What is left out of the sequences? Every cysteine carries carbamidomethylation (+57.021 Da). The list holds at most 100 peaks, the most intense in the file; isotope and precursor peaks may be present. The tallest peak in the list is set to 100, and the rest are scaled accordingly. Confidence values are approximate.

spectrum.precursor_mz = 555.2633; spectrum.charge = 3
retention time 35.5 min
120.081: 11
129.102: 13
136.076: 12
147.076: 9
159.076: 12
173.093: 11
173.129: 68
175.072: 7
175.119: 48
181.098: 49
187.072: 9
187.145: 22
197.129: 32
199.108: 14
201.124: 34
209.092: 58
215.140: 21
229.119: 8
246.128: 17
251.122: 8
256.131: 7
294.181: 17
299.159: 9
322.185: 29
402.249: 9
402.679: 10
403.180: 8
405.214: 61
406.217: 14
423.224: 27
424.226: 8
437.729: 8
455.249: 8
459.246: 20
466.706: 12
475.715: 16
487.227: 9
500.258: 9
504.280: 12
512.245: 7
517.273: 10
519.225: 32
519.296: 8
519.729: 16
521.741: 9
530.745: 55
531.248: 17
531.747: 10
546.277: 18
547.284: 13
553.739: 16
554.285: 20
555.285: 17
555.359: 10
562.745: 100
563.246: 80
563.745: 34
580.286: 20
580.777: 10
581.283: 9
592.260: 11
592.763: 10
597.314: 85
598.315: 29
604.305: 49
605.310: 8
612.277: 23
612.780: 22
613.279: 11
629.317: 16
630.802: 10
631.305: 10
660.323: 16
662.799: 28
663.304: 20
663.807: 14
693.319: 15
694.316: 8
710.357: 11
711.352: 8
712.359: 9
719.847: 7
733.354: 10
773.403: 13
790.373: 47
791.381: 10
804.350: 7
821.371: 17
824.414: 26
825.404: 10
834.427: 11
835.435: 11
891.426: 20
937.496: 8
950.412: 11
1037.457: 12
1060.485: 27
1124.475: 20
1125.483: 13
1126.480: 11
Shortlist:
1) EPITVSSEQM(+15.99)SHFR	secure
Modified residues: oxidation on M10
Cleavages seen: 12 of 13
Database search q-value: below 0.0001
From protein: Carbonic anhydrase 2 (Ca2, P00920)
Residues: 213-226
Organism: Mus musculus
Order not fixed by the main ion series: P2-I3
Peak identities: 120.081 [F immonium]; 175.119 [y1]; 199.108 [a2]; 209.092 [b2-H2O]; 322.185 [y2]; 402.679 [y6-NH3 2+]; 403.180 [VSSE internal]; 423.224 [b4-H2O]; 424.226 [b4-H2O M+1]; 459.246 [y3]; 466.706 [y7-H2O 2+]; 475.715 [y7 2+]; 487.227 [y8-CH4SO 2+]; 512.245 [y13 3+]; 519.225 [y8 2+]; 519.729 [y8 2+ M+1]; 530.745 [y9-CH4SO 2+]; 531.248 [y9-CH4SO 2+ M+1]; 531.747 [y9-CH4SO 2+ M+2]; 546.277 [y4]; 547.284 [y4 M+1]; 562.745 [y9 2+]; 563.246 [y9 2+ M+1]; 563.745 [y9 2+ M+2]; 612.277 [y10 2+]; 612.780 [y10 2+ M+1]; 613.279 [y10 2+ M+2]; 629.317 [y5-CH4SO]; 630.802 [y11-CH4SO 2+]; 631.305 [y11-CH4SO 2+ M+1]; 662.799 [y11 2+]; 663.304 [y11 2+ M+1]; 663.807 [y11 2+ M+2]; 693.319 [y5]; 694.316 [y5 M+1]; 804.350 [y6-NH3]; 821.371 [y6]; 825.404 [b8-H2O]; 950.412 [y7]; 1037.457 [y8]; 1060.485 [y9-CH4SO]; 1124.475 [y9]; 1125.483 [y9 M+1]; 1126.480 [y9 M+2]

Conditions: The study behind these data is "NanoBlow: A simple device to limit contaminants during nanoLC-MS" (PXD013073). Material from Mus musculus was analysed. Sample details: material: brain tryptic digest; dose: 100 ng peptide injected. Protease used: trypsin. Acquisition: HCD on Q Exactive.